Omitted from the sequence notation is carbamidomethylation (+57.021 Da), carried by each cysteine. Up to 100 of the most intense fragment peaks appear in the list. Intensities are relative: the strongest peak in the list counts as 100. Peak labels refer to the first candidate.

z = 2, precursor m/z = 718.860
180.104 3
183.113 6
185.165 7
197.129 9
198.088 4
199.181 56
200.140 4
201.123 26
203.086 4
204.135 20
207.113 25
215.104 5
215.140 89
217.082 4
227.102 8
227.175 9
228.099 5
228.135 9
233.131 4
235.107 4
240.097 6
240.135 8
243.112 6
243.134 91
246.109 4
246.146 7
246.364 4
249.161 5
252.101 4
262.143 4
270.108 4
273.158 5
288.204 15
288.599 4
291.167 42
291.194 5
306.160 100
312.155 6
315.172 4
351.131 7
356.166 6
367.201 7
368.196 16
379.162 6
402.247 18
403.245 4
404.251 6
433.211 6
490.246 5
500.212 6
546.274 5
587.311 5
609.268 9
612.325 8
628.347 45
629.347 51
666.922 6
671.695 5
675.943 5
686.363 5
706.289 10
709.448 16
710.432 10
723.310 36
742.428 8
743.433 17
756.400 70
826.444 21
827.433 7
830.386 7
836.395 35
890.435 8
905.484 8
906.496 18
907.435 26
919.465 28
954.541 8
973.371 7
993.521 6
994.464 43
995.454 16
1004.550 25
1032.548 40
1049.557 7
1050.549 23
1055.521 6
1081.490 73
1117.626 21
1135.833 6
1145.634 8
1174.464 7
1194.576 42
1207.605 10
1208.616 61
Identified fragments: 215.140 a2; 228.099 SSA-H2O internal; 243.134 b2; 246.109 SSA internal; 306.160 y2; 609.268 y5; 706.289 y6-NH3; 723.310 y6; 836.395 y7; 907.435 y8; 994.464 y9; 1081.490 y10; 1194.576 y11
Interpretation: IEISSALNSTDMR (prob. 0.99)
Formula: C58H101N17O23S
Calculated monoisotopic mass: 1435.6977 Da
Bonds covered: 8 of 12
Residues the ladder does not order: I1-E2, S9-D11, M12-R13

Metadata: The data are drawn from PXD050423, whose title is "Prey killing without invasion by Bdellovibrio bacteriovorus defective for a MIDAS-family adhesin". Proteomics of empty E. coli prey bdelloplasts left after predation by a Bdellovibrio bacteriovorus mutant lacking the MIDAS adhesin gene bd0875. The aim was to show that predator proteins secreted during failed invasion remain in the dead prey. A single enriched sample was analysed. Experimental condition: organism: Escherichia coli prey with Bdellovibrio bacteriovorus predator; strain: B. bacteriovorus HD100 Δbd0875 on E. coli S17-1; material: empty bdelloplasts enriched by Percoll gradient; genotype: predator deletion of bd0875 (MIDAS adhesin). enzyme=trypsin. Instrument: Q Exactive (fragmentation by HCD).